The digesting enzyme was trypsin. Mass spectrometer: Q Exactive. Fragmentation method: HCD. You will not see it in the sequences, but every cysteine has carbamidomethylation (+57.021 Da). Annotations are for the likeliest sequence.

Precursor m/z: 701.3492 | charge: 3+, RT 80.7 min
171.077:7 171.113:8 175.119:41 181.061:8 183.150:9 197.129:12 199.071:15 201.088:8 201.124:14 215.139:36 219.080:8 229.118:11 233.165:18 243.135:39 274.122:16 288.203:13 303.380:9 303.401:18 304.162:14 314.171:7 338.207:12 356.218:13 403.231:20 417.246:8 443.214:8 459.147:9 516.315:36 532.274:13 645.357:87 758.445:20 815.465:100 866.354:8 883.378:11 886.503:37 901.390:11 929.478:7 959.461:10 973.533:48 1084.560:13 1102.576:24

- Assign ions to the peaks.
  175.119	y1 +R
304.162	y2 +E
403.231	y3 +V
516.315	y4 +L
645.357	y5 +E
758.445	y6 +L
815.465	y7 +G
886.503	y8 +A
973.533	y9 +S
1102.576	y10 +E
243.135	b2 +EI
356.218	b3 +I
901.390	b8
1084.560	y10-H2O
338.207	b3-H2O
883.378	b8-H2O
215.139	a2
171.113	internal-GL
201.124	internal-VE-CO
229.118	internal-VE
459.147	internal-NNDD

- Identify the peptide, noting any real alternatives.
  1. EIINNDDSVESAGLELVER (0.99)

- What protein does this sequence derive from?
  Bifunctional protein HldE (hldE_2, A0A2L1CCT7), residues 197 to 215.

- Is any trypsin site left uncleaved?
  None present.

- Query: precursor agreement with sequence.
  We calculate m/z 701.3464, so the error is +3.9 ppm.

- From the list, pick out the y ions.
  y1, y2, y3, y4, y5, y6, y7, y8, y9 and y10.